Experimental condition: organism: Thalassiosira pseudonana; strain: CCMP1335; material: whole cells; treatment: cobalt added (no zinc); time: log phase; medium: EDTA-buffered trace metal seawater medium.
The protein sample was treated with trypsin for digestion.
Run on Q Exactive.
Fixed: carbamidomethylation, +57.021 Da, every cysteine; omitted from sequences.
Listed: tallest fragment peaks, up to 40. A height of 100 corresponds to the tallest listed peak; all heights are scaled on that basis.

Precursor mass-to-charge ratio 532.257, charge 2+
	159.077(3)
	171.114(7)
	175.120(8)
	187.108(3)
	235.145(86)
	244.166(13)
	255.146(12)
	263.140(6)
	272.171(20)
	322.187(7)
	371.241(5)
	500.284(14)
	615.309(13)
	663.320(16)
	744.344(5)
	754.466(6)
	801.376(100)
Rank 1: YVGEDEVPR
Est. probability: 0.99
Chemical formula: C46H70N12O17
Calculated mass: 1062.4982 Da
Share of listed intensity explained: 81%
Bond coverage: 6 of 8
Neutral mass: 1062.499 Da
Explained peaks: y1 (175.120) | y2 (272.171) | y3 (371.241) | y4 (500.284) | y5 (615.309) | y7 (801.376) | b2 (263.140) | y2-NH3 (255.146) | a2 (235.145)